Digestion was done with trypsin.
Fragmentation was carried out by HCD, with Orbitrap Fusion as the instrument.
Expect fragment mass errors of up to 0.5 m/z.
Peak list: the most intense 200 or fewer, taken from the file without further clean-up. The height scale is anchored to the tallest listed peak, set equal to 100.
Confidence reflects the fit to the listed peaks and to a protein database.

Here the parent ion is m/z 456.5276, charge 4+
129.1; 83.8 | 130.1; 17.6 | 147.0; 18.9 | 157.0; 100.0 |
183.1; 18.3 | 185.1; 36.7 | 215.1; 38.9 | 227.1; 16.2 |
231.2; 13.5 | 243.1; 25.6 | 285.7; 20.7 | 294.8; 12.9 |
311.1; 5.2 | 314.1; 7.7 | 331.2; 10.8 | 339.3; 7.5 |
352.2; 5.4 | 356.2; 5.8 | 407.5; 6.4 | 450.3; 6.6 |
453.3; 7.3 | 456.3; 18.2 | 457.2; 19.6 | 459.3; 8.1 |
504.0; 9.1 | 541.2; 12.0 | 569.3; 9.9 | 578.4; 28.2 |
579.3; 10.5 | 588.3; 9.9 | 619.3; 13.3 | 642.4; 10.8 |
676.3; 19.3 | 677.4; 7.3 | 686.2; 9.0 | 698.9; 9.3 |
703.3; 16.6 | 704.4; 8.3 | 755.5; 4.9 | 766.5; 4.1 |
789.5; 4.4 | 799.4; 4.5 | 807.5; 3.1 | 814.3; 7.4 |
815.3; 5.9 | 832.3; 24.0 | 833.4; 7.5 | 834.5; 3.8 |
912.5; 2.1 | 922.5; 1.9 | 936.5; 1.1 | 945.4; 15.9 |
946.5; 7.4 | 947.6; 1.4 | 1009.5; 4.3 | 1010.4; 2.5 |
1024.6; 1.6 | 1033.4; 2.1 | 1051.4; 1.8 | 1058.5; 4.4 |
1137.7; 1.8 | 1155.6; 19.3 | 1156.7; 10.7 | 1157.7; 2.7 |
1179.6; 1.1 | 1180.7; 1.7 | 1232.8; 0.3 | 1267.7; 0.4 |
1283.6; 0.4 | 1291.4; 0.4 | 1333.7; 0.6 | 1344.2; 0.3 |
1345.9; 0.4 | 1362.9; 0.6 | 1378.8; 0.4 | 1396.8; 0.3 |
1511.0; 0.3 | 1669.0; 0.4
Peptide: ALELLKPLLEDEKALK, probability 0.99
Mods: none
Precursor error: -0.1 ppm
Explained intensity: 62%
Cleavages seen: 13 of 15
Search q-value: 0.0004
Observed mass: 1822.081 Da
Residues whose order the peaks leave open: A1-L2, A14-L15
Fragment matches: 129.1 y1-H2O, 147.0 y1, 157.0 a2, 185.1 b2, 243.1 y2-NH3, 294.8 y5 2+, 314.1 b3, 331.2 y3, 352.2 y6 2+, 459.3 y4, 504.0 y13 3+, 569.3 y10-H2O 2+, 578.4 y10 2+, 588.3 y5, 642.4 y11 2+, 686.2 y6-NH3, 698.9 y12 2+, 703.3 y6, 704.4 y6 iso1, 755.5 y13 2+, 814.3 y7-H2O, 832.3 y7, 833.4 y7 iso1, 945.4 y8, 946.5 y8 iso1, 1058.5 y9, 1155.6 y10, 1156.7 y10 iso1, 1283.6 y11, 1396.8 y12